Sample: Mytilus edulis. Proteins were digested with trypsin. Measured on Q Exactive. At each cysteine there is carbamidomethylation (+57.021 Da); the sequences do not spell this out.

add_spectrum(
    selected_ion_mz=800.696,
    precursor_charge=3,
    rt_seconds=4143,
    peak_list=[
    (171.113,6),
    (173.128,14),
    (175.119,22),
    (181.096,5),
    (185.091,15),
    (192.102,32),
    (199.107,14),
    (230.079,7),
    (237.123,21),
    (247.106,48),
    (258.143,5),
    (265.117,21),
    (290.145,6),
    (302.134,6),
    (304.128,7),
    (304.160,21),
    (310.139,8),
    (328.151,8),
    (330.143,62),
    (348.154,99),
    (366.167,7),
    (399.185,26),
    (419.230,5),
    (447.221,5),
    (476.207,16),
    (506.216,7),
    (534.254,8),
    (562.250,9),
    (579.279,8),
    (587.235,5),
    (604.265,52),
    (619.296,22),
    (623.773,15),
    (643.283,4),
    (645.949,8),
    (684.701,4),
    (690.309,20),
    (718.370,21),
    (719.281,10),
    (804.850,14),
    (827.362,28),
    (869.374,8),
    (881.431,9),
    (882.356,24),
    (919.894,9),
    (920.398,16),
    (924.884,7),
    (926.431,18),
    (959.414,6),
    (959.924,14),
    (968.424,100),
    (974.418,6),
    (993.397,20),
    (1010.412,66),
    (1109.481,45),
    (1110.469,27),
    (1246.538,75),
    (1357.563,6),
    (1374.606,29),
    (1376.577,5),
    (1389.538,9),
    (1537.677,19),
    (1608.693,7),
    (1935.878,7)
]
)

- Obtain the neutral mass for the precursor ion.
  2399.066 Da, which is the difference m/z − 1.00728 multiplied by 3.

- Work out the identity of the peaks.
  175.119 y1 +R; 290.145 y2 +D; 476.207 y4 +GE; 604.265 y5 +Q; 882.356 y7 +YD; 1010.412 y8 +Q; 1109.481 y9 +V; 1246.538 y10 +H; 623.773 y10++; 1374.606 y11 +Q; 1537.677 y12 +Y; 1608.693 y13 +A; 804.850 y13++; 869.374 y14++ +E; 919.894 y15++ +T; 968.424 y16++ +P; 265.117 b2 +YT; 366.167 b3 +T; 587.235 y5-NH3; 993.397 y8-NH3; 1357.563 y11-NH3; 959.414 y16-H2O++; 247.106 b2-H2O; 348.154 b3-H2O; 447.221 b4-H2O; 237.123 a2; 171.113 PT-CO internal; 181.096 PT-H2O internal; 199.107 PT internal; 302.134 TEA internal; 310.139 PTE-H2O internal; 328.151 PTE internal; 399.185 PTEA internal; 562.250 PTEAY internal; 690.309 PTEAYQ internal; 920.398 y15++ iso1; 959.924 y16-H2O++ iso1

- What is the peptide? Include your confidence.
  1) YTTVPTEAYQHVQYDQGEDR, probability 0.99

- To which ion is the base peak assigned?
  m/z 968.424, ion y16++, the last 16 residues (PTEAYQHVQYDQGEDR), charge 2+.

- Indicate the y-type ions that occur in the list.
  y1, y2, y4, y5, y7, y8, y9, y10, y11, y12, y13, y14, y15 and y16.

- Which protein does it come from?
  chitin synthase (MEDL_55860, A0A8S3UN33), residues 427 to 446.